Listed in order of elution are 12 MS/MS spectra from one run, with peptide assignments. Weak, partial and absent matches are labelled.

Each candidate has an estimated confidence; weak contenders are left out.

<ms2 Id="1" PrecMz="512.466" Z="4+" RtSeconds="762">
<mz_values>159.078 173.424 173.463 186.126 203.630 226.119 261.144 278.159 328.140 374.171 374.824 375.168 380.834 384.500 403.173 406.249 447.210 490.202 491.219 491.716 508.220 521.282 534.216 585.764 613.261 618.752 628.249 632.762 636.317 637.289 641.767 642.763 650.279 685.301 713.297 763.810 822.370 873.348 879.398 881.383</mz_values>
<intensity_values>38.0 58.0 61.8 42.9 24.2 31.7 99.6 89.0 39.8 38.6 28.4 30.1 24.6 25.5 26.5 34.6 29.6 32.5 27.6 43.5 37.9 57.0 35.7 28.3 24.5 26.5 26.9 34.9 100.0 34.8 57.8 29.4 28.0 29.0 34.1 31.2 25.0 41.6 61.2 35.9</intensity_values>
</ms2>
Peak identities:
- y2 +MK, 278.159
- y3 +K, 406.249
- y3(2+), 203.630
- y4 +D, 521.282
- y4(2+), 261.144
- y5 +D, 636.317
- y7 +GE, 822.370
- y8 +G, 879.398
- y13(3+), 491.219
- b2 +TG, 159.078
- b4 +KC[Carbamidomethyl], 447.210
- b6 +EH, 713.297
- b7 +C[Carbamidomethyl], 873.348
- b9(2+) +HG, 534.216
- b11(2+) +TG, 613.261
- b12(2+) +G, 641.767
- b14(2+) +ED, 763.810
- y6-H2O(2+), 374.171
- y7-NH3(2+), 403.173
- b12-H2O(2+), 632.762
- precursor-NH3(4+), 508.220
- internal-GK, 186.126
- internal-DDKM, 490.202
Interpretation: TGKC[Carbamidomethyl]EHC[Carbamidomethyl]HGTGGEDDKMK
Estimated probability: 0.99
Lower-ranked matches: none
Calculated monoisotopic mass: 2045.8353 Da

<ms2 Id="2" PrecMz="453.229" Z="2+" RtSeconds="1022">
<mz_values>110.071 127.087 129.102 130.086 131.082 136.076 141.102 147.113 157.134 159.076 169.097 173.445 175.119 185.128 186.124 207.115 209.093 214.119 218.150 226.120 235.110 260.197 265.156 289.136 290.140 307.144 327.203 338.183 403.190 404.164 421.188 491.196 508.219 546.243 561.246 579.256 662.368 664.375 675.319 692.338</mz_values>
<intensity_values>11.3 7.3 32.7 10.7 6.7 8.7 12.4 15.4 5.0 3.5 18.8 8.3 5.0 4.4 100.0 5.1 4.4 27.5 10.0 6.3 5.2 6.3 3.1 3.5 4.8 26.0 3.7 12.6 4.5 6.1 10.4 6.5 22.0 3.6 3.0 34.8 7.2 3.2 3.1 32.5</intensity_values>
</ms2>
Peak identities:
- y1 +K, 147.113
- y2 +C[Carbamidomethyl], 307.144
- y3 +N, 421.188
- y4 +S, 508.219
- y5 +A, 579.256
- y6 +I, 692.338
- b2 +NV, 214.119
- b3 +I, 327.203
- y1-H2O, 129.102
- y1-NH3, 130.086
- y3-NH3, 404.164
- y4-NH3, 491.196
- y5-H2O, 561.246
- y6-NH3, 675.319
- a2, 186.124
- internal-AS-CO, 131.082
- internal-IA-CO, 157.134
- internal-AS, 159.076
- internal-IA, 185.128
Interpretation: NVIASNC[Carbamidomethyl]K
Estimated probability: 0.99
Lower-ranked matches: none
Calculated monoisotopic mass: 904.4437 Da

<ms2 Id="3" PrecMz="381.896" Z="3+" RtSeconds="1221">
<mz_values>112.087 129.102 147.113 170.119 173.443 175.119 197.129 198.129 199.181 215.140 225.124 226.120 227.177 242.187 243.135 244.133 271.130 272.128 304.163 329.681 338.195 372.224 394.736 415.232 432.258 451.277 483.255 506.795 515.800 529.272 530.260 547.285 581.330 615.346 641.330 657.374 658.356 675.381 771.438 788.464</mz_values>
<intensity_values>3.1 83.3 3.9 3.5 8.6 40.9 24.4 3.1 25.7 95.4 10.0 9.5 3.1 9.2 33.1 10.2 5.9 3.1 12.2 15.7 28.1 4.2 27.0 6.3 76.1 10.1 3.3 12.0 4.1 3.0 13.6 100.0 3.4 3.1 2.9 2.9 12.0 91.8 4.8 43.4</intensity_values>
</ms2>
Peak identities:
- y1 +R, 175.119
- y2 +E, 304.163
- y3 +K, 432.258
- y4 +D, 547.285
- y5 +K, 675.381
- y5(2+), 338.195
- y6 +L, 788.464
- y6(2+), 394.736
- y7(2+) +L, 451.277
- y8(2+) +E, 515.800
- b2 +LE, 243.135
- y3-NH3, 415.232
- y4-H2O, 529.272
- y4-NH3, 530.260
- y5-H2O, 657.374
- y5-NH3, 658.356
- y5-NH3(2+), 329.681
- y6-NH3, 771.438
- y8-H2O(2+), 506.795
- b2-H2O, 225.124
- a2, 215.140
- internal-LL-CO, 199.181
- internal-LL, 227.177
- internal-LK, 242.187
- internal-KDK, 372.224
- imm(R-NH3), 112.087
Interpretation: LELLKDKER
Estimated probability: 0.99
Lower-ranked matches: none
Calculated monoisotopic mass: 1142.6659 Da

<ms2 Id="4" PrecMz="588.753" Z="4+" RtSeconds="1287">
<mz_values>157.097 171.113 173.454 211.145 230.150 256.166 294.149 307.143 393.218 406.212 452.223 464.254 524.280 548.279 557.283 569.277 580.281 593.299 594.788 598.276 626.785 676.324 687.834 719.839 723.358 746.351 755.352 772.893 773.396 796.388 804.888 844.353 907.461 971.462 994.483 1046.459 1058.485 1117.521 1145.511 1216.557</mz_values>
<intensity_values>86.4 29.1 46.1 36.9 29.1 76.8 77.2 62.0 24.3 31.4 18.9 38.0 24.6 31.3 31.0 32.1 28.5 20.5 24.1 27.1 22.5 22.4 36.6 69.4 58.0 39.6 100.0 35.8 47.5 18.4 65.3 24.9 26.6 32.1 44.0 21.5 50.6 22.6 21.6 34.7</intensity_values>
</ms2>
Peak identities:
- y2 +C[Carbamidomethyl]K, 307.143
- y3 +V, 406.212
- y4 +Y, 569.277
- a3, 393.218
Interpretation: YKEDTKPLDEEC[Carbamidomethyl]DC[Carbamidomethyl]YVC[Carbamidomethyl]K
Estimated probability: 0.60
Lower-ranked matches: none
Probably co-isolated: GVVASVGHSGASYEAVM[Oxidation]K, 3+, precursor 588.96. Ions: b2 157.097, b3 256.166, y2 294.149, y4 464.254, y5 593.299, y10 1058.485

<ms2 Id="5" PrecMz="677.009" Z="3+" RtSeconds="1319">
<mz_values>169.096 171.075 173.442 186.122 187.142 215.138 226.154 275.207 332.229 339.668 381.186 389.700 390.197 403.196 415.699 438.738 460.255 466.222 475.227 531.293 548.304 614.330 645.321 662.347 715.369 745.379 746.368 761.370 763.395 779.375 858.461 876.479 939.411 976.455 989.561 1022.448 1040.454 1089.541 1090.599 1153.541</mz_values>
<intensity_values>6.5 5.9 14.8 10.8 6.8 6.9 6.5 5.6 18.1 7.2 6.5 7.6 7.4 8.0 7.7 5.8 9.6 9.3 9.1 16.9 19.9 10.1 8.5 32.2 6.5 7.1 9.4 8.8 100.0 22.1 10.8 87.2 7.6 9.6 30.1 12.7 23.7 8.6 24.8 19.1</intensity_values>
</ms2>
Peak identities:
- y2 +KK, 275.207
- y3 +G, 332.229
- y5 +SE, 548.304
- y6 +N, 662.347
- y7 +T, 763.395
- y8 +L, 876.479
- y8(2+), 438.738
- y9 +L, 989.561
- b2 +KP, 226.154
- b4 +AY, 460.255
- b5 +A, 531.293
- b6(2+) +M[Oxidation], 339.668
- b7 +T, 779.375
- b8 +C[Carbamidomethyl], 939.411
- b9 +T, 1040.454
- b10 +L, 1153.541
- y6-NH3, 645.321
- y7-H2O, 745.379
- y7-NH3, 746.368
- y8-H2O, 858.461
- b6-CH4SO, 614.330
- b7-H2O, 761.370
- b7-H2O(2+), 381.186
- b9-CH4SO, 976.455
- b9-H2O, 1022.448
- b10-CH4SO, 1089.541
- internal-PA, 169.096
- internal-GK, 186.122
- internal-TL-CO, 187.142
- internal-TL, 215.138
- internal-PAYA, 403.196
Interpretation: KPAYAM[Oxidation]TC[Carbamidomethyl]TLLTNSEGKK
Estimated probability: 0.99
Lower-ranked matches: none
Calculated monoisotopic mass: 2028.0020 Da

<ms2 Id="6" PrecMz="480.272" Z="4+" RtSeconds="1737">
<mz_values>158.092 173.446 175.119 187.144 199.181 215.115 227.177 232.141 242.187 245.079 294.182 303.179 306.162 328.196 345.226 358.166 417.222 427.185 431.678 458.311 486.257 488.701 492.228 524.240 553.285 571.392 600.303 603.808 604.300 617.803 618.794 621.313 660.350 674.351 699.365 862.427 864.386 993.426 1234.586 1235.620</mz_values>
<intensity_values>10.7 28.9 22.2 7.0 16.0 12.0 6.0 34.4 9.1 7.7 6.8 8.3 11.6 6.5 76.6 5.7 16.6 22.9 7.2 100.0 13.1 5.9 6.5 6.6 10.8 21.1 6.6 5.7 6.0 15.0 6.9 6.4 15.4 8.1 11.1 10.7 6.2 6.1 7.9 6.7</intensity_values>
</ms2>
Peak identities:
- y1 +R, 175.119
- y2 +G, 232.141
- y3 +L, 345.226
- y4 +L, 458.311
- y5 +I, 571.392
- b2 +LK, 242.187
- b4 +ED, 486.257
- b5 +N, 600.303
- b6 +V, 699.365
- b7 +Y, 862.427
- b9(2+) +KD, 553.285
- b10 +E, 1234.586
- b10(2+), 617.803
- b11(2+) +I, 674.351
- y1-NH3, 158.092
- y2-NH3, 215.115
- y3-NH3, 328.196
- internal-II-CO, 199.181
- internal-II, 227.177
- internal-ED, 245.079
Interpretation: LKEDNVYKDEIILLGR
Estimated probability: 0.99
Lower-ranked matches: none
Calculated monoisotopic mass: 1917.0571 Da

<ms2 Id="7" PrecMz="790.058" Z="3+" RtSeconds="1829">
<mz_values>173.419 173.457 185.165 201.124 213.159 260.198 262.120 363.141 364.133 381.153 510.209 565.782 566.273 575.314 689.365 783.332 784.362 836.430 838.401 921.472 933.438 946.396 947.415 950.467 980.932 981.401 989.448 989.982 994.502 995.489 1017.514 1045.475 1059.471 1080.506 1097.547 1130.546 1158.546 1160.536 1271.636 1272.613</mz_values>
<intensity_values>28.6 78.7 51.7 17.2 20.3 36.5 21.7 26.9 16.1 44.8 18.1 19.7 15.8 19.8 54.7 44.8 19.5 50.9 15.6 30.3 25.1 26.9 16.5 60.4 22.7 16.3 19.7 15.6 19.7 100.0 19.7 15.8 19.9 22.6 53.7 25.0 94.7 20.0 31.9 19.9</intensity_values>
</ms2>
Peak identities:
- y2 +IK, 260.198
- y5 +NNS, 575.314
- y6 +N, 689.365
- y7 +F, 836.430
- y8 +N, 950.467
- y9 +F, 1097.547
- b2 +IV, 213.159
- b9, 995.489
- b10 +Y, 1158.546
- b11 +I, 1271.636
- y8-NH3, 933.438
- y9-NH3, 1080.506
- a2, 185.165
- a10, 1130.546
- internal-SL, 201.124
- internal-FN, 262.120
- internal-HEN-H2O, 363.141
- internal-HEN, 381.153
Interpretation: IVSSLHENDYIFNFNNNSIK
Estimated probability: 0.45
Lower-ranked matches: IVSSLHENDYIFNFNNNSLK 0.45

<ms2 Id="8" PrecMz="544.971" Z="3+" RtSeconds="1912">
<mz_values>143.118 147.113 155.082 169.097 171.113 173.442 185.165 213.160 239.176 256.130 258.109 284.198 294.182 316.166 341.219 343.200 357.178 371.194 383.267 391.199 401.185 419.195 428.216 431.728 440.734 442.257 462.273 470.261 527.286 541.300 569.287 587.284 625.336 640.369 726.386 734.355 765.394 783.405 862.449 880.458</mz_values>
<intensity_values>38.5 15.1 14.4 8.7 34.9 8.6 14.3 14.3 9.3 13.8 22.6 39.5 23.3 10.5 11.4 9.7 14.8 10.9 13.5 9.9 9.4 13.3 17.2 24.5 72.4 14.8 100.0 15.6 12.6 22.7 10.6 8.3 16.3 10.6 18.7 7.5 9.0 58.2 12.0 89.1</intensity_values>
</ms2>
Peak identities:
- y1 +K, 147.113
- y2 +F, 294.182
- y4 +PA, 462.273
- y5 +Y, 625.336
- y6 +T, 726.386
- y7 +G, 783.405
- y8 +P, 880.458
- y8(2+), 440.734
- b2 +AV, 171.113
- b3 +I, 284.198
- b4 +V, 383.267
- b7 +AEG, 640.369
- y7-H2O, 765.394
- y8-H2O, 862.449
- y8-H2O(2+), 431.728
- a2, 143.118
- internal-PG, 155.082
- internal-PA, 169.097
- internal-VI-CO, 185.165
- internal-VI, 213.160
- internal-PGT, 256.130
- internal-AEG, 258.109
- internal-PAF, 316.166
- internal-VAEG, 357.178
- internal-AEGI, 371.194
- internal-PGTY, 419.195
- internal-PGTYPA, 587.284
Interpretation: AVIVAEGIPGTYPAFK
Estimated probability: 0.95
Lower-ranked matches: none
Calculated monoisotopic mass: 1631.8923 Da

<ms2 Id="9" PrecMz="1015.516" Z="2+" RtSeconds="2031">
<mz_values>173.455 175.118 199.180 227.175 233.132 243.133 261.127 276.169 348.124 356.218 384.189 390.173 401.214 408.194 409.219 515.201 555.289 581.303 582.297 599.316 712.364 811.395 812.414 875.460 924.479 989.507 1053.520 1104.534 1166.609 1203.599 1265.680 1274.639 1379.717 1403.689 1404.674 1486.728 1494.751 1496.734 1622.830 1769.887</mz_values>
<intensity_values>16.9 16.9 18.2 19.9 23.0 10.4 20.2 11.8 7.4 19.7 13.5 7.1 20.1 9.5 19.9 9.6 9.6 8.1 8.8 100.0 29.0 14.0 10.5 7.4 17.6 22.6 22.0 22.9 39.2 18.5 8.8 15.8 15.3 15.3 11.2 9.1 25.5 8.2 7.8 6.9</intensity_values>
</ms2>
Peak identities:
- y1 +R, 175.118
- y3 +SF, 409.219
- y7, 811.395
- y8 +L, 924.479
- y9 +E, 1053.520
- y10 +L, 1166.609
- y11 +V, 1265.680
- y12 +N, 1379.717
- y13 +D, 1494.751
- y14 +K, 1622.830
- y15 +F, 1769.887
- b2 +M[Oxidation]I, 261.127
- b3 +F, 408.194
- a2, 233.132
- internal-LEL, 356.218
Interpretation: M[Oxidation]IFKDNVLELVSTDSFR
Estimated probability: 0.99
Lower-ranked matches: none
Calculated monoisotopic mass: 2029.0190 Da

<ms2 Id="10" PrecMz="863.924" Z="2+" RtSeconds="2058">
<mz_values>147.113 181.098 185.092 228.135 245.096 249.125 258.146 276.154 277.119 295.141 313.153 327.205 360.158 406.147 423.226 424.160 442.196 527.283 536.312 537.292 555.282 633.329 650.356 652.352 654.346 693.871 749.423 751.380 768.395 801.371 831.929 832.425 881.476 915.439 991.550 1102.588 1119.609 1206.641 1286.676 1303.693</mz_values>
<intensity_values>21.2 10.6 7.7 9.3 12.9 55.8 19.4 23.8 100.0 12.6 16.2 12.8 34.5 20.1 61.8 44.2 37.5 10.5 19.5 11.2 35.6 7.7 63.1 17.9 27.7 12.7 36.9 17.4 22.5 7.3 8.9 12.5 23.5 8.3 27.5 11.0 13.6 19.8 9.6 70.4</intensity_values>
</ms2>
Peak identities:
- y1 +K, 147.113
- y2 +E, 276.154
- y3 +F, 423.226
- y4 +I, 536.312
- y5 +N, 650.356
- y6 +V, 749.423
- y8 +EL, 991.550
- y9 +Q, 1119.609
- y10 +S, 1206.641
- y11 +P, 1303.693
- y11(2+), 652.352
- b2 +FE, 277.119
- b3 +M[Oxidation], 424.160
- y2-H2O, 258.146
- y5-NH3, 633.329
- y9-NH3, 1102.588
- y11-NH3, 1286.676
- b3-CH4SO, 360.158
- b3-H2O, 406.147
- a2, 249.125
- precursor-CH4SO(2+), 831.929
- internal-PS, 185.092
- internal-NI, 228.135
- internal-M[Oxidation]P, 245.096
- internal-PSQ-H2O, 295.141
- internal-PSQ, 313.153
- internal-LVN, 327.205
- internal-PSQE, 442.196
- internal-PSQEL, 555.282
- internal-PSQELV, 654.346
- precursor-CH4SO(2+) 13C, 832.425
Interpretation: FEM[Oxidation]PSQELVNIFEK
Estimated probability: 0.99
Lower-ranked matches: none
Calculated monoisotopic mass: 1725.8284 Da

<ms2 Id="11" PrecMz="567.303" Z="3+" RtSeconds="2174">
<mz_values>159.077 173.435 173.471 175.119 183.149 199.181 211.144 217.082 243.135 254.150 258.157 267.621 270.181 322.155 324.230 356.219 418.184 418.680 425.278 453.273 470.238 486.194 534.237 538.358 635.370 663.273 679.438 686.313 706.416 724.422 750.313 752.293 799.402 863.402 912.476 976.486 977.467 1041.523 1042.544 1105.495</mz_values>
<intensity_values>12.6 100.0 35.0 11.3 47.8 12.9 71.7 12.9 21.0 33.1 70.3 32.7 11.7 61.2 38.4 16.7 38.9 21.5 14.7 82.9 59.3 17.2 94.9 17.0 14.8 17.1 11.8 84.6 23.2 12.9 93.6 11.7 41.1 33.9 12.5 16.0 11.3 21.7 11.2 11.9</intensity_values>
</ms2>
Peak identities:
- y1 +R, 175.119
- y2 +M[Oxidation], 322.155
- y4 +PD, 534.237
- y4(2+), 267.621
- y5 +E, 663.273
- y6 +S, 750.313
- y7 +I, 863.402
- y8 +I, 976.486
- b2 +AS, 159.077
- b7, 724.422
- y2-CH4SO, 258.157
- y4-CH4SO, 470.238
- y6-CH4SO, 686.313
- y8-CH4SO, 912.476
- y9-CH4SO, 1041.523
- b3-H2O, 254.150
- b7-H2O, 706.416
- internal-IPL, 324.230
- internal-LIE, 356.219
- internal-PLIE, 453.273
- internal-PLIEII, 679.438
Interpretation: ASIPLIEIISEPDM[Oxidation]R
Estimated probability: 0.99
Lower-ranked matches: none
Calculated monoisotopic mass: 1698.8862 Da

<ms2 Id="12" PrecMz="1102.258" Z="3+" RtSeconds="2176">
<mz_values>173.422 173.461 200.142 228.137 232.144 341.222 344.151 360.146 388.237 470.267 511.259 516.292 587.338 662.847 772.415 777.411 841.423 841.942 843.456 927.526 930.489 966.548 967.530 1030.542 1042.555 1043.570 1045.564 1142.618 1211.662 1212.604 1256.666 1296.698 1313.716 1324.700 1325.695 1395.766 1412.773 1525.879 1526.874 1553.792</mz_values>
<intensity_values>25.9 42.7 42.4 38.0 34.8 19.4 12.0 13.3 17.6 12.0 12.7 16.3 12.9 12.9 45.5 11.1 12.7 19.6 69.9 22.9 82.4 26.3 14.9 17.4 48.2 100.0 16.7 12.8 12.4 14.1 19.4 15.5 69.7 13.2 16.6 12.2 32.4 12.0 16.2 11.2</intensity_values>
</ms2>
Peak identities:
- y2 +GR, 232.144
- y4 +GV, 388.237
- y5 +Q, 516.292
- y6 +A, 587.338
- y8 +GQ, 772.415
- y9 +A, 843.456
- y10 +S, 930.489
- y11 +L, 1043.570
- y13 +NV, 1256.666
- y14 +G, 1313.716
- y15 +V, 1412.773
- y16 +I, 1525.879
- b2 +NI, 228.137
- b3 +L, 341.222
- b4 +E, 470.267
- b8, 927.526
- y14-NH3, 1296.698
- y15-NH3, 1395.766
- a2, 200.142
- internal-DEV, 344.151
- internal-EET, 360.146
- internal-PANID, 511.259
- y16 13C, 1526.874
Interpretation: NILEETKVNPANIDEVIVGNVLSAGQAQGVGR
Estimated probability: 0.99
Lower-ranked matches: none
Calculated monoisotopic mass: 3303.7423 Da

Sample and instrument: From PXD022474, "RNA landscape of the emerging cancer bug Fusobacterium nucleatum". Species: Fusobacterium nucleatum subsp. nucleatum ATCC 23726. The sample: strain: ATCC 23726. Digestion of the proteins employed trypsin. Instrument = Orbitrap Fusion; fragmentation = HCD.